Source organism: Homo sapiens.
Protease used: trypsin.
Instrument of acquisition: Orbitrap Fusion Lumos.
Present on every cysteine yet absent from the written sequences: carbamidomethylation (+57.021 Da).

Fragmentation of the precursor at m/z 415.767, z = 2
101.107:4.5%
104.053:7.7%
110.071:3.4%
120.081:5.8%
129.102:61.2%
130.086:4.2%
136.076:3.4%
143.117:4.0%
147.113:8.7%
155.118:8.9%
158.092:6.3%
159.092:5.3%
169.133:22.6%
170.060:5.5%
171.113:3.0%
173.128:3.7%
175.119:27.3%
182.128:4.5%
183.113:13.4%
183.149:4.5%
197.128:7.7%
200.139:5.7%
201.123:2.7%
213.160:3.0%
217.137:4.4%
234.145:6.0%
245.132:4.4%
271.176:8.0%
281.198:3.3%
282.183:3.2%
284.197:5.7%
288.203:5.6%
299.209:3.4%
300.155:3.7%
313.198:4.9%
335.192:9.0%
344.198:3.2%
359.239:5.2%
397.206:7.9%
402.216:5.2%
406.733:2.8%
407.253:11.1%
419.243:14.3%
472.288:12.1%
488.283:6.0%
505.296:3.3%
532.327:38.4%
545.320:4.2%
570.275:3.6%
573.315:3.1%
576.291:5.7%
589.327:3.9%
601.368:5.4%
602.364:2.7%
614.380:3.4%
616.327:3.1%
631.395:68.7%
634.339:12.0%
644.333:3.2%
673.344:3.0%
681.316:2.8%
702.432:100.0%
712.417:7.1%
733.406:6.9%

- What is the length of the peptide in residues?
  Length: 7 residues.

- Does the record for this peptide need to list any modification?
  None to report.

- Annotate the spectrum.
  y1: 175.119
y2: 288.203
y3: 419.243
y4: 532.327
y5: 631.395
y6: 702.432
b2: 200.139
b3: 299.209
y1-NH3: 158.092
y2-NH3: 271.176
y3-NH3: 402.216
b2-H2O: 182.128
b2-NH3: 183.113
b3-H2O: 281.198
b3-NH3: 282.183
a1: 101.107
parent-NH3++: 407.253
internal AV-CO: 143.117
internal AV: 171.113
internal VL: 213.160
internal LM-CO: 217.137
internal LM: 245.132
internal AVL: 284.197
internal VLM: 344.198
Imm-M: 104.053

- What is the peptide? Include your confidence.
  KAVLMIR, 99%

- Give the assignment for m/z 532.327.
  m/z 532.327 is labelled y4, which refers to the last 4 residues (LMIR), charge 1+.